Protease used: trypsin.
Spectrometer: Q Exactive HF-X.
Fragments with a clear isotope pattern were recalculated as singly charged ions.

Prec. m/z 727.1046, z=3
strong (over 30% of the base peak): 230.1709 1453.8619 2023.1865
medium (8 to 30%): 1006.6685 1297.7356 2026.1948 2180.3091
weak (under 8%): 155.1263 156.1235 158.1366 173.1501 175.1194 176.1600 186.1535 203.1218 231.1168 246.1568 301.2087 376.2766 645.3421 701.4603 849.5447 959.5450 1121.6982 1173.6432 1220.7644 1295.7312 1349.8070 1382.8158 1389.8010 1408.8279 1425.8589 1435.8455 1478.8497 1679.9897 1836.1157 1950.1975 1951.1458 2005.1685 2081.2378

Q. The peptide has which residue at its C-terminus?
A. K = lysine.

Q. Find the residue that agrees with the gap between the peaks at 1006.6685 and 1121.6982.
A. Taking the difference yields 115.0297, in agreement with aspartate (D), residue mass 115.0269.

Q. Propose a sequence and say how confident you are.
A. VMIK[+229.1629]EEVDSSVK[+229.1629]K[+229.1629]
Chance of being right: 99%

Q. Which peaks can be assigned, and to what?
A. 230.1709 [intact tag], 1006.6685 [y5], 1173.6432 [b8], 376.2766 [y1], 1121.6982 [y6], 701.4603 [b4], 203.1218 [a2], 1349.8070 [y8], 231.1168 [b2], 1478.8497 [y9], 959.5450 [b6], 1220.7644 [y7], 1836.1157 [y10]

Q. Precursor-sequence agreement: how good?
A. With a calculated m/z of 727.1040, the error comes to +0.8 ppm.

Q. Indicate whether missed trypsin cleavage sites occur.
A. The peptide has 2, after K4 and K12.